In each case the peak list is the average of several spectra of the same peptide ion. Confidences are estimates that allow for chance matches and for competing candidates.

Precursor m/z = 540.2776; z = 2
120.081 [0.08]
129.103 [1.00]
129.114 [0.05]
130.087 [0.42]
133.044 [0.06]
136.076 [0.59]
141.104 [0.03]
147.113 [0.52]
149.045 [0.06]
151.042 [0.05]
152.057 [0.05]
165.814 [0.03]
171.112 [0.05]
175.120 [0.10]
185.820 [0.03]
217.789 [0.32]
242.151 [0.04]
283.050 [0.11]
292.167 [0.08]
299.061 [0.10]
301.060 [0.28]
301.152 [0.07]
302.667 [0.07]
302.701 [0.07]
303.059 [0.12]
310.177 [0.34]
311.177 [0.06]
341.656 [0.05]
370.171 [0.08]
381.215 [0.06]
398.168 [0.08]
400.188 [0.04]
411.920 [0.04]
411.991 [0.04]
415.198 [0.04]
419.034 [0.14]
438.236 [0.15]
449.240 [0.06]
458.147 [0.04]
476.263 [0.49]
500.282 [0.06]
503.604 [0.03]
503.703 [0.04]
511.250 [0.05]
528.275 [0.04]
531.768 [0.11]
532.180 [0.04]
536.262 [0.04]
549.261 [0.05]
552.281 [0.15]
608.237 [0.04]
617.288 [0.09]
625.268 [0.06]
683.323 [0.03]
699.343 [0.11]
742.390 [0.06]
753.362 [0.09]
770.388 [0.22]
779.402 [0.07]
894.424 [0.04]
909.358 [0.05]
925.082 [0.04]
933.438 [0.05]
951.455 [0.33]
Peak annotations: 129.103 = y1-H2O | 130.087 = y1-NH3 | 136.076 = imm(Y) | 147.113 = y1 | 292.167 = y2-H2O | 301.152 = b3 | 310.177 = y2 | 311.177 = y2 13C | 341.656 = b7-NH3²⁺ | 381.215 = y3 | 398.168 = b4-NH3 | 400.188 = internal GDNI | 415.198 = b4 | 438.236 = y4 | 500.282 = a5 | 511.250 = b5-NH3 | 528.275 = b5 | 531.768 = p-NH3²⁺ | 552.281 = y5 | 699.343 = b7 | 742.390 = a8 | 753.362 = b8-NH3 | 770.388 = b8 | 779.402 = y7 | 894.424 = y8 | 933.438 = b9 | 951.455 = y9
Interpretation: KGDNINGAYK
Confidence: 99%
Other candidates: none
Modifications: none; Molecular formula: C46H74N14O16; Theoretical neutral mass: 1078.5407 Da; Share of listed intensity explained: 61%

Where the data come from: The origin of the sample is Escherichia coli. Spectra were acquired by HCD fragmentation.